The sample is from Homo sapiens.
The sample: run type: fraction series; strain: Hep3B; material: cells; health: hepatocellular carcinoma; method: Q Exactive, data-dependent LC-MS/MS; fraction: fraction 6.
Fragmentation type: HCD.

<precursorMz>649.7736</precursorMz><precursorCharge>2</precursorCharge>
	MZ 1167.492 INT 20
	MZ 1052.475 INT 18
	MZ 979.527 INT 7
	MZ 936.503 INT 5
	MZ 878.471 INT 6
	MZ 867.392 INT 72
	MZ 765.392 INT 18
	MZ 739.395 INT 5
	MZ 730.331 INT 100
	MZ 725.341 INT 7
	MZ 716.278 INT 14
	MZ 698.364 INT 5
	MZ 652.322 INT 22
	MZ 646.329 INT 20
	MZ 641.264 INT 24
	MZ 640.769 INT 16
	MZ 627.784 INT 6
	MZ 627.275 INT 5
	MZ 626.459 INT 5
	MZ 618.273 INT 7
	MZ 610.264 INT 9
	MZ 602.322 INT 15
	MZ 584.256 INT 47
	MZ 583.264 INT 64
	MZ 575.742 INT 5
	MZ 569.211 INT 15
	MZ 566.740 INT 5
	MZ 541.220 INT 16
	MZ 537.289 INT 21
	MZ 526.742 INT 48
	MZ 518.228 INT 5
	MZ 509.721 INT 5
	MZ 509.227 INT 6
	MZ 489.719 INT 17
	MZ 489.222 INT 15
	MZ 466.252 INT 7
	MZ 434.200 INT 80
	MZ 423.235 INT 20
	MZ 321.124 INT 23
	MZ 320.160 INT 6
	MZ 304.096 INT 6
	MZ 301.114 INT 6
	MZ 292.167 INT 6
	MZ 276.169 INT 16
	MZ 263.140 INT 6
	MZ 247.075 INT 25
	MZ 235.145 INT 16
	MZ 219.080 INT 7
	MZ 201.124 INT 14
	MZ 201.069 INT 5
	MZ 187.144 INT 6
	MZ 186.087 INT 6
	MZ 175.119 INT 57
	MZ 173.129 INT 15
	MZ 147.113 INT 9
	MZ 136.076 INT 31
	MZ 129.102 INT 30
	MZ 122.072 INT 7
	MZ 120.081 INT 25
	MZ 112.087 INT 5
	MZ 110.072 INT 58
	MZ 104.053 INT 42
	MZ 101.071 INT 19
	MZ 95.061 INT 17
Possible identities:
* MDGQHFC[Carbamidomethyl]FTR: 99%
PTMs: carbamidomethylation on C7; Formula: C55H79N17O16S2; Precursor mass error: -0.4 ppm; Matched intensity: 70%; Backbone bonds with an ion: 9 of 9; Source protein: Aldehyde dehydrogenase X, mitochondrial (ALDH1B1, P30837); Residues: 163-172; Species: Homo sapiens; Neutral mass: 1297.533 Da; Order not shown by the fragments: none
Fragment matches:
ion	m/z
imm. Q	101.071
imm. M	104.053
imm. H	110.072
imm. R-NH3	112.087
imm. F	120.081
y1+	175.119
internal GQ	186.087
a2+	219.080
b2+	247.075
y2+	276.169
internal DGQ	301.114
b3+	304.096
y3+	423.235
y6++	434.200
y7-H2O++	489.222
y7-NH3++	489.719
y8-NH3++	518.228
y8++	526.742
a5+	541.220
b5+	569.211
y9-NH3++	575.742
y4+	583.264
y9++	584.256
p-H2O++	640.769
p-NH3++	641.264
b6+	716.278
y5+	730.331
y6+	867.392
y8+	1052.475
y9+	1167.492